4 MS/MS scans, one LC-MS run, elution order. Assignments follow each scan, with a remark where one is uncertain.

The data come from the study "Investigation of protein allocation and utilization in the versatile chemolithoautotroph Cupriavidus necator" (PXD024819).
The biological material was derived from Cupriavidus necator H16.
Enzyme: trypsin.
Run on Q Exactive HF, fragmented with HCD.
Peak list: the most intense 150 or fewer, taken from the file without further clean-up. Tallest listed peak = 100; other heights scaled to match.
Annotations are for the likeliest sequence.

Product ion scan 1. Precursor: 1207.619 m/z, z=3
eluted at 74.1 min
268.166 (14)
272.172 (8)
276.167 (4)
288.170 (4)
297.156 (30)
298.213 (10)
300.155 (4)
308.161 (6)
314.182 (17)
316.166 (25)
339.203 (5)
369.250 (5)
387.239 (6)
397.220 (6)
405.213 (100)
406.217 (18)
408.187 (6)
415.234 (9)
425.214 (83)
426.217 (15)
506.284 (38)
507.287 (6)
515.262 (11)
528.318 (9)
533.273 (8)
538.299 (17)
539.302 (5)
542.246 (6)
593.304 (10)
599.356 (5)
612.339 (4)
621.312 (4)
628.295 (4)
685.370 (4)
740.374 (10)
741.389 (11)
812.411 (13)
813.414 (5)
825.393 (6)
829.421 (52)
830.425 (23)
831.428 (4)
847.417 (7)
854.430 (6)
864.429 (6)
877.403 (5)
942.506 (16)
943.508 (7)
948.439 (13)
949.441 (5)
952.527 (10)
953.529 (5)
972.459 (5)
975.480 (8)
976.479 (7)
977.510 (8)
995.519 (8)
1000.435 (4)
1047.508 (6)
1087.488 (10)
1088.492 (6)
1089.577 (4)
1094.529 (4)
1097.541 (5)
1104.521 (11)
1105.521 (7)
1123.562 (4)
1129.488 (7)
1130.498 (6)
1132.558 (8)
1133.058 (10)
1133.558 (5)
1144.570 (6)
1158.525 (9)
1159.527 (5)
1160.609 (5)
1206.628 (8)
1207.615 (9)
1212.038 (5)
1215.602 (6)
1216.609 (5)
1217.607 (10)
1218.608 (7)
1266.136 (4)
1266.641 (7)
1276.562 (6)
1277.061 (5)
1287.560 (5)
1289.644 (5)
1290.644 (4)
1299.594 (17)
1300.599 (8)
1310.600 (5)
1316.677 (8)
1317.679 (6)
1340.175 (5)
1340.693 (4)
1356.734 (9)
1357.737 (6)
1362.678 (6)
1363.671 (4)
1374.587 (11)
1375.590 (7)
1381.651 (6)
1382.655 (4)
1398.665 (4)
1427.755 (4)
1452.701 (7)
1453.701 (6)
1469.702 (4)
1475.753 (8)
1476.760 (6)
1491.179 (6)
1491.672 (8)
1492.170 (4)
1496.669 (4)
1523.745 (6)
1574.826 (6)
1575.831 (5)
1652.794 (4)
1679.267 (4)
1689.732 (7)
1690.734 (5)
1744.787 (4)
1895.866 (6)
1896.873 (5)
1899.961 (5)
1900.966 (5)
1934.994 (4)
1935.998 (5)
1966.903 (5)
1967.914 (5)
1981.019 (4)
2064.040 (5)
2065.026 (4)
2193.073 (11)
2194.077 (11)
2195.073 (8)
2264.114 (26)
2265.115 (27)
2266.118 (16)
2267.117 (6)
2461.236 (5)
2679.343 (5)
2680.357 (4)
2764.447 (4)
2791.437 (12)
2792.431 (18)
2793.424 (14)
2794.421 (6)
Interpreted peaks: y3+ +AFA = 308.16; y4+ +P = 405.21; y5+ +Q = 533.27; y8+ +PQA = 829.42; y9+ +L = 942.51; y10+ +F = 1089.58; y11+ +A = 1160.61; y13+ +PV = 1356.73; b3+ +ALL = 298.21; b4+ +A = 369.25; b6+ +DQ = 612.34; b8+ +EA = 812.41; b9+ +Y = 975.48; b10+ +E = 1104.52; b11+ +L = 1217.61; b12+ +V = 1316.68; b17+ = 1934.99; b18+ +E = 2064.04; b19+ +E = 2193.07; b20+ +A = 2264.11; b20++ = 1132.56; b23++ +PVA = 1266.14; b25+ +FL = 2791.44; b10-NH3+ = 1087.49; b20-H2O++ = 1123.56; int APV = 268.17; int PQA = 297.16; int LAD = 300.16; int PAF = 316.17; int LPQ = 339.20; int PVAF = 415.23; int PQAQ = 425.21; int PVAFL = 528.32; int PQAQPA = 593.30; y4+ isotope = 406.22; int PQAQ isotope = 426.22; b8+ isotope = 813.41; y8+ isotope = 830.43; y8+ 2nd isotope = 831.43; y9+ isotope = 943.51; b9+ isotope = 976.48; b10-NH3+ isotope = 1088.49; b10+ isotope = 1105.52; b20++ isotope = 1133.06; b20++ 2nd isotope = 1133.56; b11+ isotope = 1218.61; b23++ isotope = 1266.64; b12+ isotope = 1317.68; y13+ isotope = 1357.74; b17+ isotope = 1936.00; b18+ isotope = 2065.03; b19+ isotope = 2194.08; b19+ 2nd isotope = 2195.07; b20+ isotope = 2265.12; b20+ 2nd isotope = 2266.12; b20+ 3rd isotope = 2267.12; b25+ isotope = 2792.43; b25+ 2nd isotope = 2793.42; b25+ 3rd isotope = 2794.42
ID: ALLADQEAYELVTFDRVEEAPVAFLPQAQPAFA picked at isotope +1
How sure: 0.99
Alternatives: -
Modified residues: none | Share of listed intensity explained: 57% | Cleavages seen: 19 of 32 | Order not fixed by the main ion series: A1-L3, D5-Q6, E7-A8, T13-V17, P21-V22, P26-A28, A31-A33

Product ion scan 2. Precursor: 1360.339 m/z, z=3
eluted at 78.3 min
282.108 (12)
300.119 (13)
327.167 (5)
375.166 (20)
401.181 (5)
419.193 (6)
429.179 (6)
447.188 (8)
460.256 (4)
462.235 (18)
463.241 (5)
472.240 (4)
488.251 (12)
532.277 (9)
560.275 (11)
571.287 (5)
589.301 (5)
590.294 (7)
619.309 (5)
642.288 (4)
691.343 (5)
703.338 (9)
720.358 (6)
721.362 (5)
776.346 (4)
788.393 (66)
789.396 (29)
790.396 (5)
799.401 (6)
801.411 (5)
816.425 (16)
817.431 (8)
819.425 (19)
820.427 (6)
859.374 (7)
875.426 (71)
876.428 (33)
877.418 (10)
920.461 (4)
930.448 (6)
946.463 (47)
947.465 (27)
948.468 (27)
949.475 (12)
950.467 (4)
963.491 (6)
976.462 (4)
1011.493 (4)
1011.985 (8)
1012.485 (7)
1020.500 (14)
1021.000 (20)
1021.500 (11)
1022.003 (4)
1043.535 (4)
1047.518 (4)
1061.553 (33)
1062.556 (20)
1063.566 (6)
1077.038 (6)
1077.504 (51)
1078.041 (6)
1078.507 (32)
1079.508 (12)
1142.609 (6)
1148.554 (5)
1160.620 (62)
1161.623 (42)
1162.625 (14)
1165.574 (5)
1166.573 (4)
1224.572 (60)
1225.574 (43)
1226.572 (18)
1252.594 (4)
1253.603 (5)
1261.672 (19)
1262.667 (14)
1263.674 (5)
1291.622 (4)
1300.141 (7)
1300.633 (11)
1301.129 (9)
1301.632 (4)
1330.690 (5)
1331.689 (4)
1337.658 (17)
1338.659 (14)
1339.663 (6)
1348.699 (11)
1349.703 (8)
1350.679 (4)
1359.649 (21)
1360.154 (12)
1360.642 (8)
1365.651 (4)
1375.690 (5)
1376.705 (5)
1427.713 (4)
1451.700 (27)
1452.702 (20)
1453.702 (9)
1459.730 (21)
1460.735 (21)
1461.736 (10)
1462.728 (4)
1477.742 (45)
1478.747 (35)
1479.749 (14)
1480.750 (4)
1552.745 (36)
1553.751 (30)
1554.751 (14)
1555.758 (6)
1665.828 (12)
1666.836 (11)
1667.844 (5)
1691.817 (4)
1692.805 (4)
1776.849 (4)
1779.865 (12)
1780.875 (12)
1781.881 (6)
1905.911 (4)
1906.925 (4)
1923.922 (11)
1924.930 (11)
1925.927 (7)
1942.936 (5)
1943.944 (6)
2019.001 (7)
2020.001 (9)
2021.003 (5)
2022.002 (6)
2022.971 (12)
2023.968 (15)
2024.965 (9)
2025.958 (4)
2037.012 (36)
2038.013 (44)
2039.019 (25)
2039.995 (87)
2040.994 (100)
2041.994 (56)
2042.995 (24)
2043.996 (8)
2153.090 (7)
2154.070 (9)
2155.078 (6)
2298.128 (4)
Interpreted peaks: y3+ +WEK = 462.24; y4+ +Q = 590.29; y5+ +T = 691.34; y6+ +P = 788.39; y7+ +S = 875.43; y8+ +A = 946.46; y9+ +M = 1077.50; y10+ +F = 1224.57; y11+ +L = 1337.66; y12+ +N = 1451.70; y13+ +T = 1552.75; y14+ +L = 1665.83; y15+ +N = 1779.87; y16+ +Y = 1942.94; y17+ +P = 2040.00; y17++ = 1020.50; y18+ +L = 2153.09; y18++ = 1077.04; y22++ = 1300.14; b4+ = 472.24; b5+ +F = 619.31; b6+ +T = 720.36; b7+ +V = 819.43; b8+ +E = 948.47; b9+ +L = 1061.55; b10+ +V = 1160.62; b11+ +T = 1261.67; b12+ +S = 1348.70; b13+ +E = 1477.74; b16+ +PDS = 1776.85; b17+ +F = 1923.92; b18+ +L = 2037.01; y17-NH3+ = 2022.97; y17-H2O++ = 1011.49; y17-NH3++ = 1011.99; y22-NH3++ = 1291.62; b7-H2O+ = 801.41; b9-H2O+ = 1043.54; b10-H2O+ = 1142.61; b12-H2O+ = 1330.69; b13-H2O+ = 1459.73; b17-H2O+ = 1905.91; b18-H2O+ = 2019.00; int PDS-H2O = 282.11; int PDS = 300.12; int PTQ = 327.17; int PYN = 375.17; int PDSF = 447.19; int LFMA = 463.24; int LPYN = 488.25; int PDSFL = 560.28; int PYNLT = 589.30; int PTQWE = 642.29; int PYNLTN = 703.34; b6+ isotope = 721.36; y6+ isotope = 789.40; y6+ 2nd isotope = 790.40; b7+ isotope = 820.43; y7+ isotope = 876.43; y8+ isotope = 947.47; b8+ isotope = 949.48; y17-NH3++ isotope = 1012.49; y17++ isotope = 1021.00; y17++ 2nd isotope = 1021.50; y17++ 3rd isotope = 1022.00; b9+ isotope = 1062.56; b9+ 2nd isotope = 1063.57; y9+ isotope = 1078.51; y9+ 2nd isotope = 1079.51; b10+ isotope = 1161.62; b10+ 2nd isotope = 1162.63; y10+ isotope = 1225.57; y10+ 2nd isotope = 1226.57; b11+ isotope = 1262.67; b11+ 2nd isotope = 1263.67; y22++ isotope = 1300.63; y22++ 2nd isotope = 1301.13; y22++ 3rd isotope = 1301.63; b12-H2O+ isotope = 1331.69; y11+ isotope = 1338.66; y11+ 2nd isotope = 1339.66; b12+ isotope = 1349.70; y12+ isotope = 1452.70; y12+ 2nd isotope = 1453.70; b13-H2O+ isotope = 1460.74; b13-H2O+ 2nd isotope = 1461.74; b13-H2O+ 3rd isotope = 1462.73; b13+ isotope = 1478.75; b13+ 2nd isotope = 1479.75; b13+ 3rd isotope = 1480.75; y13+ isotope = 1553.75; y13+ 2nd isotope = 1554.75; y13+ 3rd isotope = 1555.76; y14+ isotope = 1666.84; y14+ 2nd isotope = 1667.84; y15+ isotope = 1780.88; y15+ 2nd isotope = 1781.88; b17-H2O+ isotope = 1906.93; b17+ isotope = 1924.93; b17+ 2nd isotope = 1925.93; y16+ isotope = 1943.94; b18-H2O+ isotope = 2020.00; b18-H2O+ 2nd isotope = 2021.00; b18-H2O+ 3rd isotope = 2022.00; y17-NH3+ isotope = 2023.97; y17-NH3+ 2nd isotope = 2024.97; y17-NH3+ 3rd isotope = 2025.96; b18+ isotope = 2038.01; b18+ 2nd isotope = 2039.02; y17+ isotope = 2040.99; y17+ 2nd isotope = 2041.99; y17+ 3rd isotope = 2043.00
ID: KIDDFTVELVTSEPDSFLPYNLTNLFMASPTQWEK picked at isotope +3
How sure: 0.99
Alternatives: -
Modified residues: none | Share of listed intensity explained: 89% | Cleavages seen: 27 of 34 | Order not fixed by the main ion series: K1-D4, P14-S16, W33-K35

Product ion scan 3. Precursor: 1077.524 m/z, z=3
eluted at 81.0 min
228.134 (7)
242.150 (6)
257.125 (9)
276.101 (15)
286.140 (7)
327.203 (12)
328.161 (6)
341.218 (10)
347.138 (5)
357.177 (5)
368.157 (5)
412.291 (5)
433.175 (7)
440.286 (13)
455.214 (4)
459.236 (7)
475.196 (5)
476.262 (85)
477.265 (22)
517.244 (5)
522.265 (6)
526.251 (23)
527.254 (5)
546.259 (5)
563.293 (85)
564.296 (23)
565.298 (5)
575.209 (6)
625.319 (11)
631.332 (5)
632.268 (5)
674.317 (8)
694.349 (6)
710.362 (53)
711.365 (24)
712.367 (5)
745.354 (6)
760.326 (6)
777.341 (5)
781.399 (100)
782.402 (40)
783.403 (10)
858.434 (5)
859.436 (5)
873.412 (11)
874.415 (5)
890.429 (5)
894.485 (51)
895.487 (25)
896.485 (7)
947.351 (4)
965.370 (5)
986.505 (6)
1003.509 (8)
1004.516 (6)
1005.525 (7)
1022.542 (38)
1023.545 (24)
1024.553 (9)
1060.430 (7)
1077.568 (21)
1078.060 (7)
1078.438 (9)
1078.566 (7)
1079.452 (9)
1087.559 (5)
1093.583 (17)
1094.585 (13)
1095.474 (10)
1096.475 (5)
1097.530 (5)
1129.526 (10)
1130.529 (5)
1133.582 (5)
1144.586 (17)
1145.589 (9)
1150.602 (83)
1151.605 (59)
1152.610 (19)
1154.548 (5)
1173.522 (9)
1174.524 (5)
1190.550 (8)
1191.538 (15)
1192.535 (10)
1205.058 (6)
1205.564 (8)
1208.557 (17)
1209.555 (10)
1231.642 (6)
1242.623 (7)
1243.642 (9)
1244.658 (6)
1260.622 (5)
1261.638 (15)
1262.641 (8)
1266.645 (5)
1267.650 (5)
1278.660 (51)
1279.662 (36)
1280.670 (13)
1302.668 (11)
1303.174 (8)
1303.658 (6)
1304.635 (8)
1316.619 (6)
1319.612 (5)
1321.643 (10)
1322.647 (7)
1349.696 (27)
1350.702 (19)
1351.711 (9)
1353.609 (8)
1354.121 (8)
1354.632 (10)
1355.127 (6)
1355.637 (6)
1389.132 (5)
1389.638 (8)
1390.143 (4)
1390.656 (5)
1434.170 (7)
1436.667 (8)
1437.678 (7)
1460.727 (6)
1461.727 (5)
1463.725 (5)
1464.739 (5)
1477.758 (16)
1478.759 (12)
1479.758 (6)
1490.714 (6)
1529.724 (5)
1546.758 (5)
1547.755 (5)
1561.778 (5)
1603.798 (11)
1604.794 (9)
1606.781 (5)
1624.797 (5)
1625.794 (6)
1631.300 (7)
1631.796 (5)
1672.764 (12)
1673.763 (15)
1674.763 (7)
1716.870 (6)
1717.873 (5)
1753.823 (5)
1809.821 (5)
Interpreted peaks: y4+ = 476.26; y5+ +S = 563.29; y6+ +F = 710.36; y7+ +A = 781.40; y8+ +I = 894.49; y9+ +Q = 1022.54; y10+ +A = 1093.58; y11+ +G = 1150.60; y12+ +Q = 1278.66; y13+ +A = 1349.70; y14+ +Q = 1477.76; y15+ +M(ox) = 1624.80; b10+ = 1095.47; b11+ +I = 1208.56; b12+ +L = 1321.64; b13+ +D = 1436.67; b15+ +GL = 1606.78; b16+ +M(ox) = 1753.82; y4-NH3+ = 459.24; y9-NH3+ = 1005.53; y11-NH3+ = 1133.58; y12-NH3+ = 1261.64; y14-NH3+ = 1460.73; b6-NH3+ = 575.21; b9-NH3+ = 965.37; b11-H2O+ = 1190.55; b11-NH3+ = 1191.54; int QL = 242.15; int AQG = 257.13; int M(ox)Q = 276.10; int LDG = 286.14; int QAQ = 328.16; int M(ox)QA = 347.14; int DQL = 357.18; int DGLM(ox) = 433.18; int M(ox)QAQ = 475.20; y4+ isotope = 477.27; y5+ isotope = 564.30; y5+ 2nd isotope = 565.30; y6+ isotope = 711.37; y6+ 2nd isotope = 712.37; y7+ isotope = 782.40; y7+ 2nd isotope = 783.40; y8+ isotope = 895.49; y8+ 2nd isotope = 896.49; y9+ isotope = 1023.55; y9+ 2nd isotope = 1024.55; y10+ isotope = 1094.59; b10+ isotope = 1096.48; y11+ isotope = 1151.61; y11+ 2nd isotope = 1152.61; b11-NH3+ isotope = 1192.54; b11+ isotope = 1209.56; y12-NH3+ isotope = 1262.64; y12+ isotope = 1279.66; y12+ 2nd isotope = 1280.67; b12+ isotope = 1322.65; y13+ isotope = 1350.70; y13+ 2nd isotope = 1351.71; b13+ isotope = 1437.68; y14-NH3+ isotope = 1461.73; y14+ isotope = 1478.76; y14+ 2nd isotope = 1479.76; y15+ isotope = 1625.79
ID: GNFN(deam)GTFDQLILDGLM(ox)QAQGAQIAFSPGFR
How sure: 0.80
Alternatives: GN(deam)FNGTFDQLILDGLM(ox)QAQGAQIAFSPGFR 0.15

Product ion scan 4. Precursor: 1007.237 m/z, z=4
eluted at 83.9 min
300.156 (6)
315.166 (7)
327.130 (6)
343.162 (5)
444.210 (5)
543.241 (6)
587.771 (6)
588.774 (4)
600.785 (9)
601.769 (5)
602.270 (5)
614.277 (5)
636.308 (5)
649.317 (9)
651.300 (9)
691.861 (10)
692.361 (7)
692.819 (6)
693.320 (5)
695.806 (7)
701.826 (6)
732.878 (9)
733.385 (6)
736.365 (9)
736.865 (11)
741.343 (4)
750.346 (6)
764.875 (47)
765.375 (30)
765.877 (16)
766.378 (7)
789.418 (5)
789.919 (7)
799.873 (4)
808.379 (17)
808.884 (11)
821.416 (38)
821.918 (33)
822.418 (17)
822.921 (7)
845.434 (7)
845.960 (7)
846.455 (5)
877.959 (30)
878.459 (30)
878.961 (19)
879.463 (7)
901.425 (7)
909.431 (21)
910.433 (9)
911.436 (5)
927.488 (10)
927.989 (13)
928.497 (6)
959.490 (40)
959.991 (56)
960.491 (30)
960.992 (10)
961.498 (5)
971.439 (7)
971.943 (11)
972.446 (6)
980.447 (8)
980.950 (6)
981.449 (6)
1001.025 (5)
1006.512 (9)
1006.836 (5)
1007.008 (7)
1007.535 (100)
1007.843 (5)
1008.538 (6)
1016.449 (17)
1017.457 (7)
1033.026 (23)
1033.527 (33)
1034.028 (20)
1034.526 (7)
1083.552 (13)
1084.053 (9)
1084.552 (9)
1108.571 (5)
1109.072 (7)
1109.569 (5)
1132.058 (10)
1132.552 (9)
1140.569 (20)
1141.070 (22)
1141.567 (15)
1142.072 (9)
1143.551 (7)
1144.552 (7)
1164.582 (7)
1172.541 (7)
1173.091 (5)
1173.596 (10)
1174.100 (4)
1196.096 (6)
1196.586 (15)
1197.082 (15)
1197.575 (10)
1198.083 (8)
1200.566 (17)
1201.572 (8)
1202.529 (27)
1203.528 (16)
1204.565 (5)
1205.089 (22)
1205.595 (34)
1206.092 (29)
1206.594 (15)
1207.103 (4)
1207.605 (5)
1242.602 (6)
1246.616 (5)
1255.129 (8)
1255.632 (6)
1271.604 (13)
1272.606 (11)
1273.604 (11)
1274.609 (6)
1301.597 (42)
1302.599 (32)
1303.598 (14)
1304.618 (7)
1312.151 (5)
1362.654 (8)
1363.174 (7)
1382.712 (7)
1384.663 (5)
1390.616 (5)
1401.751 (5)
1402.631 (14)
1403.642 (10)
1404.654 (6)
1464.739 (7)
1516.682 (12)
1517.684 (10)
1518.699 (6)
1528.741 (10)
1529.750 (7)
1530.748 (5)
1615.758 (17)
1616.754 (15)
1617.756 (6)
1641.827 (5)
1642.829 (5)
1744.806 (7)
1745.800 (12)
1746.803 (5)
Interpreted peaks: y5+ = 649.32; y7+ +PY = 909.43; y9+ +PH = 1143.55; y10+ +G = 1200.57; y10++ = 600.79; y11+ +A = 1271.60; y11++ = 636.31; y13++ +TV = 736.37; y14+ +G = 1528.74; y14++ = 764.88; y15+ +I = 1641.83; y15++ = 821.42; y16++ +I = 877.96; y17++ +Y = 959.49; y18++ +F = 1033.03; y19++ +T = 1083.55; y20++ +N = 1140.57; y21++ +E = 1205.09; b3+ +DAL = 300.16; b5+ +NE = 543.24; b6+ +A = 614.28; b8+ +MR = 901.43; b9+ +D = 1016.45; b10+ +W = 1202.53; b10++ = 601.77; b11+ +V = 1301.60; b11++ = 651.30; b12+ +T = 1402.63; b12++ = 701.83; b13+ +N = 1516.68; b14+ +V = 1615.76; b14++ = 808.38; b15+ +E = 1744.81; b17++ +NT = 980.45; y7-CH4SO+ = 845.43; y11-CH4SO+ = 1207.61; y14-CH4SO+ = 1464.74; y14-CH4SO++ = 732.88; y15-CH4SO++ = 789.42; y16-CH4SO++ = 845.96; y17-CH4SO++ = 927.49; y18-CH4SO++ = 1001.03; y20-CH4SO++ = 1108.57; y20-NH3++ = 1132.06; y21-CH4SO++ = 1173.09; y21-H2O++ = 1196.10; y21-NH3++ = 1196.59; b12-H2O++ = 692.82; b14-NH3++ = 799.87; b17-H2O++ = 971.44; b17-NH3++ = 971.94; a11+ = 1273.60; int VTN = 315.17; int NVE = 343.16; int TNVE = 444.21; b10++ isotope = 602.27; b12-H2O++ isotope = 693.32; y14-CH4SO++ isotope = 733.39; y13++ isotope = 736.87; y14++ isotope = 765.38; y14++ 2nd isotope = 765.88; y14++ 3rd isotope = 766.38; y15-CH4SO++ isotope = 789.92; b14++ isotope = 808.88; y15++ isotope = 821.92; y15++ 2nd isotope = 822.42; y15++ 3rd isotope = 822.92; y16-CH4SO++ isotope = 846.46; y16++ isotope = 878.46; y16++ 2nd isotope = 878.96; y16++ 3rd isotope = 879.46; y7+ isotope = 910.43; y7+ 2nd isotope = 911.44; y17-CH4SO++ isotope = 927.99; y17-CH4SO++ 2nd isotope = 928.50; y17++ isotope = 959.99; y17++ 2nd isotope = 960.49; y17++ 3rd isotope = 960.99; b17-NH3++ isotope = 972.45; b17++ isotope = 980.95; b17++ 2nd isotope = 981.45; b9+ isotope = 1017.46; y18++ isotope = 1033.53; y18++ 2nd isotope = 1034.03; y18++ 3rd isotope = 1034.53; y19++ isotope = 1084.05; y19++ 2nd isotope = 1084.55; y20-CH4SO++ isotope = 1109.07; y20-CH4SO++ 2nd isotope = 1109.57; y20-NH3++ isotope = 1132.55; y20++ isotope = 1141.07; y20++ 2nd isotope = 1141.57; y20++ 3rd isotope = 1142.07; y9+ isotope = 1144.55; y21-CH4SO++ isotope = 1173.60; y21-CH4SO++ 2nd isotope = 1174.10; y21-NH3++ isotope = 1197.08; y21-NH3++ 2nd isotope = 1197.58; y21-NH3++ 3rd isotope = 1198.08; y10+ isotope = 1201.57; b10+ isotope = 1203.53; y21++ isotope = 1205.60; y21++ 2nd isotope = 1206.09; y21++ 3rd isotope = 1206.59; y11+ isotope = 1272.61; a11+ isotope = 1274.61; b11+ isotope = 1302.60; b11+ 2nd isotope = 1303.60; b12+ isotope = 1403.64; b12+ 2nd isotope = 1404.65; b13+ isotope = 1517.68; b13+ 2nd isotope = 1518.70; y14+ isotope = 1529.75; y14+ 2nd isotope = 1530.75; b14+ isotope = 1616.75; b14+ 2nd isotope = 1617.76; y15+ isotope = 1642.83; b15+ isotope = 1745.80; b15+ 2nd isotope = 1746.80
ID: DALNEAMRDWVTNVENTFYIIGTVAGPHPYPMM(ox)VR picked at isotope +2
How sure: 0.50
Alternatives: DALNEAMRDWVTNVENTFYIIGTVAGPHPYPM(ox)MVR picked at isotope +2 0.50